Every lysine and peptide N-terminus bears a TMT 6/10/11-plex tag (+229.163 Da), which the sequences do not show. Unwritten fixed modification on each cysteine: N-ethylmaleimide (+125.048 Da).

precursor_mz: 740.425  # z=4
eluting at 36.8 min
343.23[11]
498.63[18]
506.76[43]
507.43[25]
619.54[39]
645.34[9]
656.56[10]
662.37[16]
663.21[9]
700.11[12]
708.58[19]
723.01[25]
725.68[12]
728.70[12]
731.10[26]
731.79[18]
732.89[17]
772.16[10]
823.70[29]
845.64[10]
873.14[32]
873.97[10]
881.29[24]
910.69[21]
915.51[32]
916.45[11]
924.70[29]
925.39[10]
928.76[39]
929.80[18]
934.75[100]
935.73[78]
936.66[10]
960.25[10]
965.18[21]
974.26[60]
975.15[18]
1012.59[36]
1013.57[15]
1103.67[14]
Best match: LSSQLSEEKWNSVPPASAGKR - very strong
PTMs: only the fixed ones | Chemical formula: C122[13C]12H219N32[15N]3O39 | Theoretical neutral mass: 2957.6543 Da | Backbone bonds with an ion: 9 of 20 | Source protein: Protein LYRIC (Mtdh, Q80WJ7) | Location: 292-312 | Neutral mass: 2957.671 Da | Order not shown by the fragments: S2-Q4, L5-S6, W10-N11, P15-R21
Annotated peaks: 974.26 (b13++) | 506.76 (y8++) | 619.54 (y13+++) | 928.76 (y13++) | 1012.59 (y8) | 915.51 (y7) | 873.14 (y20+++) | 924.70 (b12++) | 731.10 (b9++) | 881.29 (b11++) | 965.18 (b13-H2O++) | 1013.57 (y8 M+1) | 1103.67 (b8) | 916.45 (y7 M+1) | 343.23 (b1) | 845.64 (b6) | 645.34 (b4)

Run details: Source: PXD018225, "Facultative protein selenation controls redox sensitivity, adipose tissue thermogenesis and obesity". Origin (species): Mus musculus. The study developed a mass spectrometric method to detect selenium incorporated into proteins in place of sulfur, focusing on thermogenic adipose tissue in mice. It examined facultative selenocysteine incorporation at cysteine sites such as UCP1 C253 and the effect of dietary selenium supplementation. The digestion used trypsin. Setup: LTQ Orbitrap Velos, CID. The fragment scans are low resolution (about ±0.5 m/z).